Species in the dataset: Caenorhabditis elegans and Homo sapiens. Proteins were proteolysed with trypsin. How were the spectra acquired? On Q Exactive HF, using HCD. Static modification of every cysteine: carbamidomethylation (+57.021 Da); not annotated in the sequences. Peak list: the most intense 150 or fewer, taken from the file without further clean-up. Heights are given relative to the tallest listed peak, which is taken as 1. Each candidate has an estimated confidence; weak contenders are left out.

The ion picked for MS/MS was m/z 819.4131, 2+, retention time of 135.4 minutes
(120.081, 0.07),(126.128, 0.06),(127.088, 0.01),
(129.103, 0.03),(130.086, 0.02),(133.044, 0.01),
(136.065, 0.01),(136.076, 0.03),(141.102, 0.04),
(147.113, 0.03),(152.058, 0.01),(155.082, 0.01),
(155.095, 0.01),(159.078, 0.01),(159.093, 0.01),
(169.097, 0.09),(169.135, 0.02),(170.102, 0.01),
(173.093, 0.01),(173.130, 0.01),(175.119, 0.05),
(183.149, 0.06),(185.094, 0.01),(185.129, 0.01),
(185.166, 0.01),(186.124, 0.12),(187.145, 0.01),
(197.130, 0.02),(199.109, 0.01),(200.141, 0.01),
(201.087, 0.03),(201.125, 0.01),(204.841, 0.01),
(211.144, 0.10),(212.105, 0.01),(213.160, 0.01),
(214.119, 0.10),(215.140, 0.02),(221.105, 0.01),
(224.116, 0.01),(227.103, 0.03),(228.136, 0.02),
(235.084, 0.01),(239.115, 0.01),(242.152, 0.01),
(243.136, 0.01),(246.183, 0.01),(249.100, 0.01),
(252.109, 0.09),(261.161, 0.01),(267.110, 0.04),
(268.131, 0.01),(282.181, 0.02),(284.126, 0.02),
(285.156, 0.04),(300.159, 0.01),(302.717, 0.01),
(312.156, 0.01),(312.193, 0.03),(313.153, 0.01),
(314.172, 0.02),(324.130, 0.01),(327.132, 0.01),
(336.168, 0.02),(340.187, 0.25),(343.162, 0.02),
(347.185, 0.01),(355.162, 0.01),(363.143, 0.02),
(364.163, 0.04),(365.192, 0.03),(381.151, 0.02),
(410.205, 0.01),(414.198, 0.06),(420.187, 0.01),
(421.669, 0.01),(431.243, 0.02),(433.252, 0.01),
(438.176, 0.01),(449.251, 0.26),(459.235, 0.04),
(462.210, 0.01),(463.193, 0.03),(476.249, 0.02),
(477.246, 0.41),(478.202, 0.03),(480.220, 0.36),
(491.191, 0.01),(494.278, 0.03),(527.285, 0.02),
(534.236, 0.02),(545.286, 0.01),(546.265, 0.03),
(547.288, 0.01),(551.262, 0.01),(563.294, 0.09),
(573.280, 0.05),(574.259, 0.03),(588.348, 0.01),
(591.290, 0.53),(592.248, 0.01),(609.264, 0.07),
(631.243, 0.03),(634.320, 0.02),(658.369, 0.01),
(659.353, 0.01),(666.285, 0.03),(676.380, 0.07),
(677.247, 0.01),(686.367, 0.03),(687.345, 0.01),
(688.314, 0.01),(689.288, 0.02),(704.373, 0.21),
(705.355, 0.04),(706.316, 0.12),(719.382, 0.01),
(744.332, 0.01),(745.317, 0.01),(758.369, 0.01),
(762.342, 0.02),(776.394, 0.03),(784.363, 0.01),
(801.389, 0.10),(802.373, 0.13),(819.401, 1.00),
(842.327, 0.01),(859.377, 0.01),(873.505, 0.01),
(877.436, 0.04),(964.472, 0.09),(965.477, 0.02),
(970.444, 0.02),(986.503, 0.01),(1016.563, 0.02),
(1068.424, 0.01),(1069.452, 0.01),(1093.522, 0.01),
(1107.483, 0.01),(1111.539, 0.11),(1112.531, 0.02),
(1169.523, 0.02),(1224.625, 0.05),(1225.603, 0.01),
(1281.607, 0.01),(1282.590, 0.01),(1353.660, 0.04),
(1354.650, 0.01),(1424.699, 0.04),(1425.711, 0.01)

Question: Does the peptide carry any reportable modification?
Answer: The answer is no.

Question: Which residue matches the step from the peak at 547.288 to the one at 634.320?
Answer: Spacing 87.032 -> serine (S), residue mass 87.032.

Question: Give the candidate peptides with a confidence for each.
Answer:
  NVAELFSTAASAATER	99%

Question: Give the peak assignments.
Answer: 120.081 = imm(F), 175.119 = y1+, 186.124 = a2+, 214.119 = b2+, 268.131 = b3-NH3+, 285.156 = b3+, 414.198 = b4+, 476.249 = y4+, 527.285 = b5+, 547.288 = y5+, 634.320 = y6+, 687.345 = y7-H2O+, 688.314 = y7-NH3+, 705.355 = y7+, 758.369 = y8-H2O+, 776.394 = y8+, 877.436 = y9+, 964.472 = y10+, 965.477 = y10+ M+1, 986.503 = b10-H2O+, 1093.522 = y11-H2O+, 1111.539 = y11+, 1224.625 = y12+, 1353.660 = y13+, 1424.699 = y14+, 1425.711 = y14+ M+1